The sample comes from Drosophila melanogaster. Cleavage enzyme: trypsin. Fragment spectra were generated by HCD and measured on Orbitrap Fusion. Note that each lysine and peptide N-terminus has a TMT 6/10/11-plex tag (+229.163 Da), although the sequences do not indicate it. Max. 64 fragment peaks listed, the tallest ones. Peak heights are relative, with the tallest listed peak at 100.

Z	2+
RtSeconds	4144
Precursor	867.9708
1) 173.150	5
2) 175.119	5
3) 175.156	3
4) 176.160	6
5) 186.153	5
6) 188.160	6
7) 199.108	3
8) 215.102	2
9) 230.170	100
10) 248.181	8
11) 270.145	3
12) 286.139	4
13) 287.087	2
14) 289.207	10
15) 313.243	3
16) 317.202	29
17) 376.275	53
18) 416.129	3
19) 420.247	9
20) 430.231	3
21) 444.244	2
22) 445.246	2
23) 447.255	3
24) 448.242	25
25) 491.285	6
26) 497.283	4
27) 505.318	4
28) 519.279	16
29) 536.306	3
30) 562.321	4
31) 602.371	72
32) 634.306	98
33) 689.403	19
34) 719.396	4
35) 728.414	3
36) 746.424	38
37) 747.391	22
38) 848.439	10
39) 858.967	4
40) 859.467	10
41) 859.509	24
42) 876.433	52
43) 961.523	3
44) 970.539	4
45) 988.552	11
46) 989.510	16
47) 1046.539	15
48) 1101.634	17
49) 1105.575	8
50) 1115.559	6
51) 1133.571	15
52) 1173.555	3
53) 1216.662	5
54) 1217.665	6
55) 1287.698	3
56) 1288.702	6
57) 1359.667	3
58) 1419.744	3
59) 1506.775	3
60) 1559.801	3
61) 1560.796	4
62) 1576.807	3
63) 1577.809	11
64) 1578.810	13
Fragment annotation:
376.275	y1
505.318	y2
602.371	y3
689.403	y4
746.424	y5
859.509	y6
988.552	y7
1101.634	y8
1216.662	y9
1287.698	y10
317.202	b1
448.242	b2
519.279	b3
634.306	b4
747.391	b5
876.433	b6
989.510	b7
1046.539	b8
1133.571	b9
1359.667	b11
728.414	y5-H2O
970.539	y7-H2O
430.231	b2-H2O
1115.559	b9-H2O
289.207	a1
420.247	a2
491.285	a3
719.396	a5
848.439	a6
961.523	a7
1105.575	a9
858.967	precursor-H2O^2
230.170	tag ion
1217.665	y9 iso1
Peptide candidates:
#1 SMADLELGSPEK, 99%
Mods: only the fixed ones; Calculated monoisotopic mass: 1733.9275 Da; Precursor error: -0.3 ppm; Observed mass: 1733.927 Da